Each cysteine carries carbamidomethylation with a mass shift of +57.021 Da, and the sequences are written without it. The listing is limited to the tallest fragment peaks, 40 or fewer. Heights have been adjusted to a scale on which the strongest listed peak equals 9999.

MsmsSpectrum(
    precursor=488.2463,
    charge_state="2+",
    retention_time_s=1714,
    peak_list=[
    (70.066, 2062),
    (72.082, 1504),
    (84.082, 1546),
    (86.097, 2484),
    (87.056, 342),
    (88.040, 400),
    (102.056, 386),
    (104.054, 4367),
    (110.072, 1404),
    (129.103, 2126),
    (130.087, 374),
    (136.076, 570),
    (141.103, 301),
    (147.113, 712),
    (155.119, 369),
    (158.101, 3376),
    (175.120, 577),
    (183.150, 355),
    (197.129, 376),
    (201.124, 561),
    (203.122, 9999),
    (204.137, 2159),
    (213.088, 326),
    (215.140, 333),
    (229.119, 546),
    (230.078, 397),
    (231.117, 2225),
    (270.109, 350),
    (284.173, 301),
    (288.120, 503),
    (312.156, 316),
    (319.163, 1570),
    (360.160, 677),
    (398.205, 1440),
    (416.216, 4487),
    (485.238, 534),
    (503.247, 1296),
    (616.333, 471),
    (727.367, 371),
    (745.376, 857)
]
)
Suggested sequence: MVEISPDGK
Confidence: firm
Mods: none
Share of listed intensity explained: 82%
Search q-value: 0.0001
Observed mass: 974.478 Da
Order taken from the database: M1-V2
Fragment matches: 147.113 = y1, 204.137 = y2, 319.163 = y3, 416.216 = y4, 503.247 = y5, 616.333 = y6, 745.376 = y7, 231.117 = b2, 360.160 = b3, 129.103 = y1-H2O, 130.087 = y1-NH3, 398.205 = y4-H2O, 485.238 = y5-H2O, 727.367 = y7-H2O, 203.122 = a2, 201.124 = internal IS, 213.088 = internal PD, 229.119 = internal VE, 270.109 = internal PDG, 70.066 = immonium P, 72.082 = immonium V, 84.082 = immonium K-NH3, 86.097 = immonium L/I, 88.040 = immonium D, 102.056 = immonium E, 104.054 = immonium M

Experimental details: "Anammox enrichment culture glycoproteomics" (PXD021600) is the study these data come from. Species listed for the study: Candidatus Kuenenia stuttgartensis and Candidatus Brocadia sapporoensis. Experimental condition: material: enrichment culture biomass. Digestion of the proteins employed trypsin. Which instrument and fragmentation? Q Exactive and HCD.